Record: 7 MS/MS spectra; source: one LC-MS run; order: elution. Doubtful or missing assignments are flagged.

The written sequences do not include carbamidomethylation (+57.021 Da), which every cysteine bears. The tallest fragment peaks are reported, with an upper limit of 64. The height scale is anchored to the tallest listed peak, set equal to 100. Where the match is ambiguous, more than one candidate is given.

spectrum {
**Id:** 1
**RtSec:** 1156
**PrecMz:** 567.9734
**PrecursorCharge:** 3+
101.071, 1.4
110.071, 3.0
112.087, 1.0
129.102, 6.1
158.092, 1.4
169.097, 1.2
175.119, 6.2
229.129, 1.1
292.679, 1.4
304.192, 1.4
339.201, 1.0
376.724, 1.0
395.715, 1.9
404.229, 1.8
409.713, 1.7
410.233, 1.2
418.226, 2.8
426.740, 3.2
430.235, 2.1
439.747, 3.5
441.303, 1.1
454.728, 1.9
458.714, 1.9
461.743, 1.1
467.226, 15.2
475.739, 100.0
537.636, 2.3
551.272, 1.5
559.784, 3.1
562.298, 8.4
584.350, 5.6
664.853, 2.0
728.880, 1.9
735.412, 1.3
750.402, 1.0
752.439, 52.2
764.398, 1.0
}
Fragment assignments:
* 475.739 = b7^2
* 752.439 = y7
* 467.226 = b7-17^2
* 562.298 = parent-17^3
* 175.119 = y1
* 584.350 = y5
* 559.784 = b9^2
* 110.071 = imm H
* 418.226 = b6^2
* 664.853 = b11^2
* 728.880 = b12^2
* 409.713 = b6-17^2
* 551.272 = b9-17^2
* 292.679 = y5^2
* 101.071 = imm Q
* 158.092 = y1-17
* 735.412 = y7-17
* 169.097 = internal PA
* 441.303 = b3
* 229.129 = y2-17
* 376.724 = y7^2
* 339.201 = internal PLQ
* 764.398 = b13^2
* 112.087 = imm R-17
Ranking:
1) KRRPCHDPAPLQAR | very high
Chemical formula: C71H120N28O19S; Mass error: -1.3 ppm; Order not shown by the fragments: K1-R3, P4-H6, P8-A9, P10-L11

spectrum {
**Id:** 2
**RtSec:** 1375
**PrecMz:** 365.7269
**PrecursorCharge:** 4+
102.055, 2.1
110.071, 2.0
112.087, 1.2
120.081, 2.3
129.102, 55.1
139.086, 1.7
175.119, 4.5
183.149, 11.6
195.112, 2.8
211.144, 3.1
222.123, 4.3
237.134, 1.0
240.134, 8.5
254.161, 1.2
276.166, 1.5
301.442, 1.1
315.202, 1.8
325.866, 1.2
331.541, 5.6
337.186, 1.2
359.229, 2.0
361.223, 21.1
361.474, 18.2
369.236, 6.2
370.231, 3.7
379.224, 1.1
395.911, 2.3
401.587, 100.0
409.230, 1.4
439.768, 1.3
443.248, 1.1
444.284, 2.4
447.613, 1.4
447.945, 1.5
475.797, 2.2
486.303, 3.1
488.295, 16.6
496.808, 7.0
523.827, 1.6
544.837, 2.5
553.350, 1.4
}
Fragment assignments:
* 401.587 = y10^3
* 361.223 = b6^2
* 488.295 = y8-17^2
* 183.149 = internal PL-28
* 240.134 = b2-18
* 496.808 = y8^2
* 369.236 = y9^3
* 331.541 = y8^3
* 175.119 = y1
* 370.231 = y6^2
* 211.144 = internal PL
* 486.303 = y4
* 544.837 = y9-17^2
* 444.284 = y11^3
* 102.055 = a1
* 276.166 = y2
* 553.350 = y9^2
* 439.768 = y7-17^2
* 337.186 = b3-18
* 254.161 = internal PR
* 112.087 = imm R-17
* 301.442 = y10^4
Ranking:
1) EKPLPRPRPLTR | very high
Chemical formula: C65H114N22O16; Mass error: +0.1 ppm; Order not shown by the fragments: P5-R6, P7-R8, P9-L10

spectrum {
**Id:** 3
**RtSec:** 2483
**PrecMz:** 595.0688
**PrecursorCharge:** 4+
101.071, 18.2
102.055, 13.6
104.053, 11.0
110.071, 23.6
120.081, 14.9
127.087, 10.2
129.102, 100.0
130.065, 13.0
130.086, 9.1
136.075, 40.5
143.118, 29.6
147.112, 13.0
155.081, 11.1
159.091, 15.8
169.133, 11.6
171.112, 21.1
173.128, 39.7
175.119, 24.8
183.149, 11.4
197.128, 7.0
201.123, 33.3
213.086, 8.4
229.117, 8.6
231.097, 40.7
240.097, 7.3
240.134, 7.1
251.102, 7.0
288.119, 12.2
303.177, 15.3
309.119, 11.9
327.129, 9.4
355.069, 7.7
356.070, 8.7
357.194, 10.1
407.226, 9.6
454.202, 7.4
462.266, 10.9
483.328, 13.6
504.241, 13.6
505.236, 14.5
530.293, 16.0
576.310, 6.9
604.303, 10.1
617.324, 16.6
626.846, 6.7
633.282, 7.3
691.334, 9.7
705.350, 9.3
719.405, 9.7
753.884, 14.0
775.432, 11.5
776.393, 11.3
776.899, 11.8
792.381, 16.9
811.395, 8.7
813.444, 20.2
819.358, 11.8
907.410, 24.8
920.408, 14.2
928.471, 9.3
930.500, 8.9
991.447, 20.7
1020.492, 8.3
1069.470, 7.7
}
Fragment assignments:
* 129.102 = y1-18
* 813.444 = y8
* 101.071 = a1
* 617.324 = y6
* 530.293 = y5
* 147.112 = y1
* 775.432 = y15^2
* 104.053 = imm M
* 407.226 = y8^2
* 327.129 = b3-17
* 928.471 = y9
* 130.086 = y1-17
* 454.202 = b4-18
* 626.846 = y12^2
Ranking:
1) QSQQPMKPISPVKDPVSPASQK | high
Chemical formula: C103H173N29O33S; Mass error: -0.4 ppm; Order not shown by the fragments: Q1-K7, P8-S10, P11-K13, P15-V16, P18-Q21

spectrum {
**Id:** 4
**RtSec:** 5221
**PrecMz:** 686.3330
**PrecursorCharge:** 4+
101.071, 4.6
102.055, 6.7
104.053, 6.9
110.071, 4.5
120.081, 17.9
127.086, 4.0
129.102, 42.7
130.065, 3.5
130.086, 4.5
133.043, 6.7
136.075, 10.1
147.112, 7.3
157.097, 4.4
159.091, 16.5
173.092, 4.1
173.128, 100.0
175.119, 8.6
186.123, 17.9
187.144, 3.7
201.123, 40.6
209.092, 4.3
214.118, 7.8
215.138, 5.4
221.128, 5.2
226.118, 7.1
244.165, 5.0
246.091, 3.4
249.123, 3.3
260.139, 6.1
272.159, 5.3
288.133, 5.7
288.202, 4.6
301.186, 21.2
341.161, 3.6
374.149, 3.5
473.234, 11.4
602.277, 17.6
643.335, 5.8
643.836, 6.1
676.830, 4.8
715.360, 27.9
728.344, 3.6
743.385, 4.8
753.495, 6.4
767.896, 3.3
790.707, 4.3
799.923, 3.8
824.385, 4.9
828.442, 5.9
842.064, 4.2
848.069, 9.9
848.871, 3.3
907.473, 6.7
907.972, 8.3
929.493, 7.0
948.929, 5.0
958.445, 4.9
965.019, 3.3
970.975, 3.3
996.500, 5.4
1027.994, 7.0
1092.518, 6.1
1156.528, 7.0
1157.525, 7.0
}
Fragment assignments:
* 173.128 = a2
* 129.102 = y1-18
* 201.123 = b2
* 715.360 = y7
* 301.186 = y3
* 602.277 = y6
* 159.091 = imm W
* 473.234 = y5
* 848.069 = y22^3
* 147.112 = y1
* 1157.525 = b10-18 isotope
* 1027.994 = y18^2
* 1156.528 = b10-18
* 929.493 = y9
* 102.055 = imm E
* 133.043 = imm C(cam)
* 1092.518 = y19^2
* 260.139 = internal TW-28
* 828.442 = y8
* 288.133 = internal TW
* 215.138 = internal TL
* 272.159 = b3
* 948.929 = b16-18^2
* 244.165 = y2
* 824.385 = y21^3
* 101.071 = imm Q
* 130.086 = y1-17
* 110.071 = imm H
* 790.707 = y20^3
* 173.092 = internal AT
* 187.144 = internal TL-28
* 728.344 = y13^2
* 970.975 = y17^2
Ranking:
1) SLATWENEN[+0.9840]KIHCTQTLLEGDGPK | moderate
2) SLATWEN[+0.9840]ENKIHCTQTLLEGDGPK | very low
3) SLATWENENKIHCTQ[+0.9840]TLLEGDGPK | very low
Same sequence; the site is what is uncertain.

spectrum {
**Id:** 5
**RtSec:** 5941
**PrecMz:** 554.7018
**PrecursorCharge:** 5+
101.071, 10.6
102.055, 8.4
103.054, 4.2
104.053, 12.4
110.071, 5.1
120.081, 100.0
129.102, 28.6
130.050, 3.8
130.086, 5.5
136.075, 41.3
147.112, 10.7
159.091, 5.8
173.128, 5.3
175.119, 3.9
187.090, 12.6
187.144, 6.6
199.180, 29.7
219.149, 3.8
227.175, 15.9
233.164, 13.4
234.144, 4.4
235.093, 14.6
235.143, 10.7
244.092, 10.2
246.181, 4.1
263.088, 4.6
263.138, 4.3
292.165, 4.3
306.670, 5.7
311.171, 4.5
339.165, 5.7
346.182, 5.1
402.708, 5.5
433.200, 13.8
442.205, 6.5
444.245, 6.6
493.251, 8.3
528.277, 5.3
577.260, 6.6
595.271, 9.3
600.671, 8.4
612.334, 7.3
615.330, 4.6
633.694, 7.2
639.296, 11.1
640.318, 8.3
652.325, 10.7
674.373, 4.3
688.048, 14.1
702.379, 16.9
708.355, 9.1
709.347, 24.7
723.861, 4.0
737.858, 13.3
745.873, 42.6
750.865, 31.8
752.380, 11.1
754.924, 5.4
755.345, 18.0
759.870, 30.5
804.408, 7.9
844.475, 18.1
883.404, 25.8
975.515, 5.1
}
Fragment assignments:
* 136.075 = imm Y
* 129.102 = y1-18
* 688.048 = y18^3
* 147.112 = y1
* 101.071 = imm Q
* 595.271 = b5
* 708.355 = b6
* 102.055 = imm E
* 600.671 = y16^3
* 804.408 = y8
* 633.694 = y17^3
* 577.260 = b5-18
* 130.086 = y1-17
* 402.708 = y8^2
* 754.924 = y14^2
* 110.071 = imm H
* 234.144 = y2
Ranking:
1) KESYSIYVYKVLKQVHPDTGISSK | high
Chemical formula: C127H201N31O38; Mass error: -0.8 ppm; Order not shown by the fragments: K1-S5, Y9-K10, V11-H16, P17-S22

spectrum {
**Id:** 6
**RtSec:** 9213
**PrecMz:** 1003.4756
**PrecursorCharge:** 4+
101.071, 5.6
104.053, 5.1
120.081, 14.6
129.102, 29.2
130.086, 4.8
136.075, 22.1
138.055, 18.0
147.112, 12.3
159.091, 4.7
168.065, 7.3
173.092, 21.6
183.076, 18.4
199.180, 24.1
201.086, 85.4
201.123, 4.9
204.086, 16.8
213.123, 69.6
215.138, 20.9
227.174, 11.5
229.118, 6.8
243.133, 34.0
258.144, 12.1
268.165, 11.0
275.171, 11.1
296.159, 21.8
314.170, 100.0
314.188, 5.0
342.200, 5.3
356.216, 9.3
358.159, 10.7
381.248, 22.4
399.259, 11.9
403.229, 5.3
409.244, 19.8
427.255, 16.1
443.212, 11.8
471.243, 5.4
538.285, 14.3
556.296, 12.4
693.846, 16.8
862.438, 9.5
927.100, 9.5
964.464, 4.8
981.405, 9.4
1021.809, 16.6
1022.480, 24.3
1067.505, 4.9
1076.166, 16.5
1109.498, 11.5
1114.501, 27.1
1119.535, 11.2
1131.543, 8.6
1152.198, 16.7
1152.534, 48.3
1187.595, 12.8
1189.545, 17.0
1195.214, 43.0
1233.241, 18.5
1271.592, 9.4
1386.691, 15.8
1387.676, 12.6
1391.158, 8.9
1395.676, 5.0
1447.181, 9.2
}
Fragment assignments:
* 314.170 = b3
* 201.086 = b2
* 1152.534 = y29^3
* 243.133 = internal IE
* 129.102 = y1-18
* 199.180 = internal LI-28
* 136.075 = imm Y
* 296.159 = b3-18
* 173.092 = a2
* 215.138 = internal TL
* 409.244 = b4-18
* 1233.241 = y31^3
* 183.076 = b2-18
* 427.255 = b4
* 538.285 = b5-18
* 556.296 = b5
* 147.112 = y1
* 258.144 = y2-17
* 399.259 = a4
* 227.174 = internal LI
* 275.171 = y2
* 358.159 = internal EID
* 927.100 = y23^3
* 862.438 = y7
* 356.216 = internal LIE
* 1131.543 = y19^2
* 229.118 = internal ID
* 101.071 = imm Q
* 471.243 = internal IEID
* 403.229 = y3
* 104.053 = imm M
* 1067.505 = y18^2
* 201.123 = internal ID-28
* 130.086 = y1-17
Ranking:
1) EALIEIDYGDLCEDLKDAQ[+0.9840]AEEEIKQEMNTLQQK | low
2) EALIEIDYGDLCEDLKDAQAEEEIKQEMNTLQQK as its M+1 isotope | very low
3) EALIEIDYGDLCEDLKDAQAEEEIKQ[+0.9840]EMNTLQQK | very low

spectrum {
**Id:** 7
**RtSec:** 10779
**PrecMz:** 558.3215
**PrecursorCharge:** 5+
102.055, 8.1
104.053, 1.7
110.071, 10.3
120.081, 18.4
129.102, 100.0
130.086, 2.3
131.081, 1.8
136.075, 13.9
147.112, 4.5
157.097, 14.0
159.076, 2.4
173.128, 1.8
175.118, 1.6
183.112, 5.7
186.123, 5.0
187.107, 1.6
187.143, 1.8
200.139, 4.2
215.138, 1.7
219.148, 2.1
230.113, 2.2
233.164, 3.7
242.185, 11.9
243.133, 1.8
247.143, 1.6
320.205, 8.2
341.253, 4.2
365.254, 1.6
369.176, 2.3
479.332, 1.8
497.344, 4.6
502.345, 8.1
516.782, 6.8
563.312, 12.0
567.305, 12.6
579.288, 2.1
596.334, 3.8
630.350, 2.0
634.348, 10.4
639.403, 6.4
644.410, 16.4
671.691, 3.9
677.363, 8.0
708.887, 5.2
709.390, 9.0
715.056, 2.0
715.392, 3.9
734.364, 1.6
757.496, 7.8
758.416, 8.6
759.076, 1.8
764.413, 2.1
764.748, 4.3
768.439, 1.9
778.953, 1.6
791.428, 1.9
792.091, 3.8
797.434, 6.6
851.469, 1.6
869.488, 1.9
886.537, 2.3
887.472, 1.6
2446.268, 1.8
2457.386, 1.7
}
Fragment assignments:
* 129.102 = a2
* 120.081 = imm F
* 644.410 = b6
* 157.097 = b2
* 136.075 = imm Y
* 567.305 = y9^2
* 563.312 = y14^3
* 242.185 = a3
* 634.348 = y16^3
* 110.071 = imm H
* 320.205 = y5^2
* 102.055 = imm E
* 502.345 = y4
* 677.363 = y17^3
* 757.496 = b7
* 516.782 = y8^2
* 639.403 = y5
* 497.344 = b5
* 147.112 = y1
* 200.139 = internal AK
* 341.253 = internal VLK
* 715.392 = y18^3 isotope
* 596.334 = y15^3
* 130.086 = y1-17
* 886.537 = b8
* 219.148 = internal VF-28
* 715.056 = y18^3
* 869.488 = y7
* 768.439 = y6
* 243.133 = internal LE
* 479.332 = b5-18
* 215.138 = internal LE-28
* 247.143 = internal VF
Ranking:
1) GVLKVFLENVIRDAVTYTEHAKRK as its M+1 isotope | high
Chemical formula: C126H208N36O35; Order not shown by the fragments: G1-V2, L3-V5, I11-V15, A21-R23

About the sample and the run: Taxon: Homo sapiens. Protease used: trypsin. Fragmented by HCD.